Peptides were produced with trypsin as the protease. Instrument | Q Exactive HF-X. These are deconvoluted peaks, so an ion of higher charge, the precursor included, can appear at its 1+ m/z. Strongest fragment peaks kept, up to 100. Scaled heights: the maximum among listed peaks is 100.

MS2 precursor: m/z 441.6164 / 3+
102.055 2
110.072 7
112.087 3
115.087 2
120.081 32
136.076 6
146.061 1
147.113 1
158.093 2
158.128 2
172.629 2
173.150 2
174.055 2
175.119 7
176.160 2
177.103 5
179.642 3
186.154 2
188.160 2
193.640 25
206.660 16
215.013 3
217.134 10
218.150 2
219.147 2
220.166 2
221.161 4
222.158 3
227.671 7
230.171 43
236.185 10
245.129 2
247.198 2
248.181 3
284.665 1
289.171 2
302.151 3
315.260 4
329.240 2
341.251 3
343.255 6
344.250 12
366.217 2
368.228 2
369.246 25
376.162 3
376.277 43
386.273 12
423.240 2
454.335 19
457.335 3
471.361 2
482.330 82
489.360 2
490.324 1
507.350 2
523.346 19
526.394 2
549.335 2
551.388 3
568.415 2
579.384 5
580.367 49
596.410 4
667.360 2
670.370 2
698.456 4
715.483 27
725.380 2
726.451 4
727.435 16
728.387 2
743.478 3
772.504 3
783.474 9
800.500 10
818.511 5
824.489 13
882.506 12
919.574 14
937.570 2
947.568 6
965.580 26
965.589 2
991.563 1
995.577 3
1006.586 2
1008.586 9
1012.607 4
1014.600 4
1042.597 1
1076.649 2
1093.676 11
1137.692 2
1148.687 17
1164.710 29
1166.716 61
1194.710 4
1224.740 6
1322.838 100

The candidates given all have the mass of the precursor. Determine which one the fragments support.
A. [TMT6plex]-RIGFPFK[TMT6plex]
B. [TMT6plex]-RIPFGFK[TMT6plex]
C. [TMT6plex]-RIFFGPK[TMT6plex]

B.

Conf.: almost certain
Peaks accounted for: 376.28 [y1]; 523.35 [y2]; 580.37 [y3]; 727.44 [y4]; 824.49 [y5]; 937.57 [y6]; 386.27 [b1]; 193.64 [b1^2+]; 596.41 [b3]; 743.48 [b4]; 800.50 [b5]; 947.57 [b6]; 482.33 [b2-17]; 579.38 [b3-17]; 726.45 [b4-17]; 783.47 [b5-17]; 471.36 [a2]; 568.42 [a3]; 715.48 [a4]; 772.50 [a5]; 919.57 [a6]; 1322.84 [p]; 302.15 [internal PFG]; 112.09 [imm(R-17)]; 120.08 [imm(F)]; 230.17 [cleaved tag]